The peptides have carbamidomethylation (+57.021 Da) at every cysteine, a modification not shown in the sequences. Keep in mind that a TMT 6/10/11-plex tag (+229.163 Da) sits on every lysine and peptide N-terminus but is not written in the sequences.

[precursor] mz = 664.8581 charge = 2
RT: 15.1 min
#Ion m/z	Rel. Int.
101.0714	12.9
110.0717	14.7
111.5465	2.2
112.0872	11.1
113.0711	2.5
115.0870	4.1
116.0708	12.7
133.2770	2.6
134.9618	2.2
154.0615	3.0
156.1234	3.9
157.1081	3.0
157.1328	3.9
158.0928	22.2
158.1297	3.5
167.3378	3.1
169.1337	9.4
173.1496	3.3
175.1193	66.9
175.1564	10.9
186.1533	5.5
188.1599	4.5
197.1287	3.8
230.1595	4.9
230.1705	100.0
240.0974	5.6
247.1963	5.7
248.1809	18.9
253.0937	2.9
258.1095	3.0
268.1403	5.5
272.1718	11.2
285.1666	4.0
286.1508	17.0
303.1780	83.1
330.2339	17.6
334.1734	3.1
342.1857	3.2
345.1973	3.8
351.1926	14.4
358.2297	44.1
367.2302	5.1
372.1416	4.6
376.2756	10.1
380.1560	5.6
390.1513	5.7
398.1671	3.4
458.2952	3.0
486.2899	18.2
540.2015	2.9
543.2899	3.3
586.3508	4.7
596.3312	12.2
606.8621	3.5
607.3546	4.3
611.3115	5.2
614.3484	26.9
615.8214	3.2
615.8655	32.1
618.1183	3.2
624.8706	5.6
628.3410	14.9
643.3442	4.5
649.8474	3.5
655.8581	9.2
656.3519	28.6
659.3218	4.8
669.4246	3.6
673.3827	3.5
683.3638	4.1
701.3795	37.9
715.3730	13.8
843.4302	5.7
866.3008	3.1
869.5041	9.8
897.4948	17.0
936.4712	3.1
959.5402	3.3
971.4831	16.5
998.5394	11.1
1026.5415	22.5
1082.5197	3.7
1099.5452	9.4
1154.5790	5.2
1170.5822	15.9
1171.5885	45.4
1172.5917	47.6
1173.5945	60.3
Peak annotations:
101.0714  imm(Q)
112.0872  imm(R-NH3)
157.1081  y1-H2O
158.0928  y1-NH3
169.1337  int(PV-CO)
175.1193  y1
197.1287  int(PV)
230.1705  tag ion
240.0974  int(EQ-H2O)
258.1095  int(EQ)
285.1666  y2-H2O
286.1508  y2-NH3
303.1780  y2
330.2339  a1
358.2297  b1
458.2952  a2
486.2899  b2
586.3508  a3
596.3312  b3-H2O
611.3115  y5-NH3
614.3484  b3
628.3410  y5
655.8581  prec-H2O 2+
656.3519  prec-NH3 2+
673.3827  a4
683.3638  b4-H2O
701.3795  b4
715.3730  y6
843.4302  y7
869.5041  a6
897.4948  b6
971.4831  y8
1026.5415  b7
Top hit: QQQSPVEQR (confidence 99%)
Organism: Oreochromis niloticus | Specificity: one end was not made by the enzyme | Order not shown by the fragments: P5-V6

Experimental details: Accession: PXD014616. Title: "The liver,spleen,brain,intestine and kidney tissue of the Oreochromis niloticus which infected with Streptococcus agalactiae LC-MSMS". The sample was obtained from Oreochromis niloticus niloticus. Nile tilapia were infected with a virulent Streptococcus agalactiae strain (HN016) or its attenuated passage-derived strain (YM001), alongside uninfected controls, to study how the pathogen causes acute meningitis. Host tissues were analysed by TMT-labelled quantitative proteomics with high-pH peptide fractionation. The sample: fraction: 5. Digest: trypsin. The measurements used Q Exactive as the mass spectrometer and HCD for fragmentation.